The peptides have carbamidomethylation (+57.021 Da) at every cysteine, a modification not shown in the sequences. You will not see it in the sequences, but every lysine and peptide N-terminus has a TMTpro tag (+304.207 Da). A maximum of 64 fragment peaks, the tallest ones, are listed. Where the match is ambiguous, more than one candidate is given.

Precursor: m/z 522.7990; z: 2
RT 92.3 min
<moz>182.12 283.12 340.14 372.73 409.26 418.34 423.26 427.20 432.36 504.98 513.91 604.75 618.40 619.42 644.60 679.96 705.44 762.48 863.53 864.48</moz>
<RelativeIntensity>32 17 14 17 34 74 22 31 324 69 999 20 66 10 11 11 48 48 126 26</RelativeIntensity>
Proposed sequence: LSISGTY
Posterior probability: 0.99
PTMs: only the fixed ones
Molecular formula: C41[13C]7H78N8[15N]2O15
Calculated monoisotopic mass: 1043.5824 Da
Precursor error: +1.0 ppm
Bond coverage: 5 of 6
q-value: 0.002
Protein: Alpha-1-antiproteinase (Serpina1, P17475)
Measured neutral mass: 1043.583 Da
Termini: one end was not made by the enzyme
Peak labels: 182.12 = y1; 283.12 = y2; 340.14 = y3; 427.20 = y4; 418.34 = b1; 618.40 = b3; 705.44 = b4; 762.48 = b5; 863.53 = b6; 409.26 = y4-H2O; 513.91 = prec-H2O^2; 619.42 = b3+i; 864.48 = b6+i

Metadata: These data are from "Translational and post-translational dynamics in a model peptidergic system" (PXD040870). Derived from Rattus norvegicus. Sample details: strain: Sprague Dawley; material: supraoptic nucleus (neuronal cell bodies); group: treatments mixed within TMT plex: control and 48 h water deprivation; fraction: 13. Protease for the digest: trypsin. Instrument: Orbitrap Fusion Lumos (fragmentation by CID). Low-resolution MS/MS; allow 0.5 m/z on fragment masses.